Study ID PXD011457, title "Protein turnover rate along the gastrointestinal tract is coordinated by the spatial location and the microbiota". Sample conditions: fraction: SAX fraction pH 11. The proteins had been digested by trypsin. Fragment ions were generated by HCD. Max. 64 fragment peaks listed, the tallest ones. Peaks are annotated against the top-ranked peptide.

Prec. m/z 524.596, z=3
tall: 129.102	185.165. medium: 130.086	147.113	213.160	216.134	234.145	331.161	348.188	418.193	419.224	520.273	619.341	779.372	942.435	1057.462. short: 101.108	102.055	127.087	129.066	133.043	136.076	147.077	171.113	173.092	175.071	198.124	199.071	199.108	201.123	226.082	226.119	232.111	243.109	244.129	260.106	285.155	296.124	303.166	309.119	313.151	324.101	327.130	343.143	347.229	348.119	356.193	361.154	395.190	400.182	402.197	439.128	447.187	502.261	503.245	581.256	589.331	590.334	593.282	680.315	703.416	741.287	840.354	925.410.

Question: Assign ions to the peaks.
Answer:
147.113: y1
234.145: y2
348.188: y3
419.224: y4
520.273: y5
619.341: y6
779.372: y7
942.435: y8
1057.462: y9
593.282: y10^2+
680.315: y12^2+
213.160: b2
129.102: y1-H2O
130.086: y1-NH3
216.134: y2-H2O
331.161: y3-NH3
402.197: y4-NH3
502.261: y5-H2O
503.245: y5-NH3
925.410: y8-NH3
185.165: a2
147.077: int SS-CO
173.092: int TA
175.071: int SS
201.123: int VT
232.111: int C[Carbamidomethyl]V-CO
244.129: int KD
260.106: int C[Carbamidomethyl]V
285.155: int SSK-H2O
303.166: int SSK
324.101: int YC[Carbamidomethyl]
343.143: int C[Carbamidomethyl]VT-H2O
361.154: int C[Carbamidomethyl]VT
418.193: int SSKD
439.128: int DYC[Carbamidomethyl]
101.108: K immonium
133.043: C(cam) immonium
136.076: Y immonium

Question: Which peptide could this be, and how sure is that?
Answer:
  IVSSKDYC[Carbamidomethyl]VTANSK | 99%

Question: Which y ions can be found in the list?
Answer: y1, y2, y3, y4, y5, y6, y7, y8, y9, y10 and y12.

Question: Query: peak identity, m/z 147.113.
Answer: m/z 147.113 is y1: the last residue (K), charge 1+.

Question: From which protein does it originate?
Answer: L-lactate dehydrogenase A chain (Ldha, P06151), residues 77 to 90.

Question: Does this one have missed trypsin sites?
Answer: 1 altogether: after K5.